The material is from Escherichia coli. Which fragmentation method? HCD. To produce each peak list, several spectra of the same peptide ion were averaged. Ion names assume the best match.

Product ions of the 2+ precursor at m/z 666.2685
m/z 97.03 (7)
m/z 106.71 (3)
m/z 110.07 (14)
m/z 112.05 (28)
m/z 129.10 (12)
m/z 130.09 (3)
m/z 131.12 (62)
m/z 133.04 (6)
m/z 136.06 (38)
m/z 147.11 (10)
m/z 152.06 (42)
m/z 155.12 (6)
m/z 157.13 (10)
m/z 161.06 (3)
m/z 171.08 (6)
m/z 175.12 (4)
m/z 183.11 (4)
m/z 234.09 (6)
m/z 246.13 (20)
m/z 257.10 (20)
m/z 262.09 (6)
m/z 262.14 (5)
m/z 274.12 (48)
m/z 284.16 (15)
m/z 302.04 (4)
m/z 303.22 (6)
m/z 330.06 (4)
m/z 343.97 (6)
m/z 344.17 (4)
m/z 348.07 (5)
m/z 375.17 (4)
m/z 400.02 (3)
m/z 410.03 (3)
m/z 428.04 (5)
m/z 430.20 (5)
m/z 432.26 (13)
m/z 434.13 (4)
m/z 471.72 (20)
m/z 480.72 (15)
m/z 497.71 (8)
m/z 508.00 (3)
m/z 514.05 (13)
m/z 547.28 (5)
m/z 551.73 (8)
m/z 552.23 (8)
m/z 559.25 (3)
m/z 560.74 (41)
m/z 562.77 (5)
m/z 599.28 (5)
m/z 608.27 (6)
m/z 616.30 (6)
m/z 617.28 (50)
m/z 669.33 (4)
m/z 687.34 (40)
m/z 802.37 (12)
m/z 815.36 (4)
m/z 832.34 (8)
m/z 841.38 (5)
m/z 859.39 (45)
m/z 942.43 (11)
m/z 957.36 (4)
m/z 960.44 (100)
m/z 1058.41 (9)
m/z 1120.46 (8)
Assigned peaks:
y_1 +K	147.11
y_3 +RE	432.26
y_4 +D	547.28
y_8	957.36
y_9 +T	1058.41
b_2 +LC[+57.0215]	274.12
b_3 +T	375.17
y_1-18	129.10
y_1-17	130.09
y_5-98	616.30
y_6-98	687.34
y_6-98^2	344.17
y_7-98	802.37
y_8-98	859.39
y_8-98^2	430.20
y_9-98	960.44
y_9-98^2	480.72
y_10-98	1120.46
y_10-98^2	560.74
a_2	246.13
p-98^2	617.28
internal C[+57.0215]T-28	234.09
internal C[+57.0215]T	262.09
internal C[+57.0215]TGD	434.13
imm(C(cam))	133.04
Leading candidate: LC[+57.0215]TGDAS[+79.9663]DREK
ID confidence: 99%
PTMs: carbamidomethylation on C2 and phosphorylation on S7; Calculated monoisotopic mass: 1330.5224 Da; Protein match: Uronate isomerase (uxaC, P0A8G3)